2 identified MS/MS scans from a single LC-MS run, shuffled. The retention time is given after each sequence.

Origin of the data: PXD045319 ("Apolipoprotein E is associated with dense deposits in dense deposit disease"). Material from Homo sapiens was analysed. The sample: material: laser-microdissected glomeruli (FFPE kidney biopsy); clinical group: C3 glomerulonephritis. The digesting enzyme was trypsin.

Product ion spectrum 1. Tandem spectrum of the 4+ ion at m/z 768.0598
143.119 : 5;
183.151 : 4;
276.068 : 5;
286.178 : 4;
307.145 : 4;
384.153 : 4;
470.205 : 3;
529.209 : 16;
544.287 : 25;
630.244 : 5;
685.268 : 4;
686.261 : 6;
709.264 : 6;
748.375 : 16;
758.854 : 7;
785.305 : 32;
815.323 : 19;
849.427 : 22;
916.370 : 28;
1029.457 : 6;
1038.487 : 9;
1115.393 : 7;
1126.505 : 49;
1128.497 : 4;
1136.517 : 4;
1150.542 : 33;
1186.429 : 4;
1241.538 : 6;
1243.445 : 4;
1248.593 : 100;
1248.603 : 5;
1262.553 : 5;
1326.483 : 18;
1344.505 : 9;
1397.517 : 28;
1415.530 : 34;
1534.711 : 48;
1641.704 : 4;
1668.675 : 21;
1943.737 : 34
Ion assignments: y2 +C[Carbamidomethyl]K 307.145 | y3 +Y 470.205 | y4 +C[Carbamidomethyl] 630.244 | y6 +GQ 815.323 | y7 +T 916.370 | y8 +L 1029.457 | y9 +P 1126.505 | y10 +D 1241.538 | b8 1115.393 | b9 +A 1186.429 | b10 +G 1243.445 | b11 +T 1344.505 | b12 +A 1415.530 | b14^2 +PG 785.305 | b15 +V 1668.675 | b17 +C[Carbamidomethyl]D 1943.737 | b11-H2O 1326.483 | b12-H2O 1397.517 | int. C[Carbamidomethyl]D 276.068 | int. PGVC[Carbamidomethyl]D 529.209
Candidate sequences:
* C[Carbamidomethyl]RPC[Carbamidomethyl]DC[Carbamidomethyl]HEAGTAPGVC[Carbamidomethyl]DPLTGQC[Carbamidomethyl]YC[Carbamidomethyl]K, 99%
RT: 36.9 min

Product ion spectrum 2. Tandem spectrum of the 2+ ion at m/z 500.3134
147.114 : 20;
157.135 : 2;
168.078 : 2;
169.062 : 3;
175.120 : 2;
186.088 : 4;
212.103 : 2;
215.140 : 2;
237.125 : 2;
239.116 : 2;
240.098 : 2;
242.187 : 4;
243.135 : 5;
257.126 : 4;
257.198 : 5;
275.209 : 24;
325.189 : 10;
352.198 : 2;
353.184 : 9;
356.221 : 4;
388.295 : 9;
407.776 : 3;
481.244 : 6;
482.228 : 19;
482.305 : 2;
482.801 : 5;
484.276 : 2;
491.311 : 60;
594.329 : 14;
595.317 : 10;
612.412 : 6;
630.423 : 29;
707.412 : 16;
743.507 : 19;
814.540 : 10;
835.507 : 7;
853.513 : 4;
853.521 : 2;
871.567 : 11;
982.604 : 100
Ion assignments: y1 +K 147.114 | y2 +K 275.209 | y3 +I 388.295 | y5 +EL 630.423 | y6 +L 743.507 | y7 +A 814.540 | y7^2 407.776 | y8 +G 871.567 | b2 +QG 186.088 | b3 +A 257.126 | b8 853.513 | y2-H2O 257.198 | y5-H2O 612.412 | b2-H2O 168.078 | b2-NH3 169.062 | b3-H2O 239.116 | b3-NH3 240.098 | b4-H2O 352.198 | b4-NH3 353.184 | b5-H2O 481.244 | b5-NH3 482.228 | b6-H2O 594.329 | b6-NH3 595.317 | b7-H2O 707.412 | b8-H2O 835.507 | p-H2O^2 491.311 | int. LE-CO 215.140 | int. IK 242.187 | int. LE 243.135 | int. LEL 356.221
Candidate sequences:
* QGALELIKK, 99%
RT: 35.9 min